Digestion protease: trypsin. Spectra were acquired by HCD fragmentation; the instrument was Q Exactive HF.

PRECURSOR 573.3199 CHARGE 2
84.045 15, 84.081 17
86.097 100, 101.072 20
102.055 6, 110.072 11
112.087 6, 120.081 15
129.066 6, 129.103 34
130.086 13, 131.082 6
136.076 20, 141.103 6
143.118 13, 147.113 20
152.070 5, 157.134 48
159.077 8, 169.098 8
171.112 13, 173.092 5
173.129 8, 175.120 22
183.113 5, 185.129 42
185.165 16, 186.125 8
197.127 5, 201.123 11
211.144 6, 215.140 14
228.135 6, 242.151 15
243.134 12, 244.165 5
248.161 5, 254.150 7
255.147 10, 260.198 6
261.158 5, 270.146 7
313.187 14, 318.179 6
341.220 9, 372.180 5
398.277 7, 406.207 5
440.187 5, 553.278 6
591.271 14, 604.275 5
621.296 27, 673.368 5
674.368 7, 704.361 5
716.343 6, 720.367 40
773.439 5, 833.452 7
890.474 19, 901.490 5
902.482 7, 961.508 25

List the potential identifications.
ALAGIVNTSSGR
Confidence: almost certain
Other contenders: none in contention

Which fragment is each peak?
86.097 [immonium L/I]; 157.134 [a2]; 185.129 [b2]; 720.367 [y7]; 621.296 [y6]; 961.508 [y10]; 175.120 [y1]; 101.072 [internal-AG-CO]; 890.474 [y9]; 242.151 [internal-LAG]; 313.187 [b4]; 143.118 [internal-GI-CO]; 171.112 [internal-GI]; 341.220 [internal-AGIV]; 833.452 [y8]; 129.066 [internal-AG]; 112.087 [immonium R-NH3]; 604.275 [y6-NH3]; 406.207 [y4]

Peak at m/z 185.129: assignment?
The annotation at m/z 185.129 is b2, which stands for the first 2 residues (AL), charge 1+.

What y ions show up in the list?
y1, y4, y6, y7, y8, y9 and y10.

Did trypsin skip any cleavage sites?
It has none.

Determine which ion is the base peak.
m/z: 86.097 | Ion: immonium L/I | Description: the immonium ion of leucine or isoleucine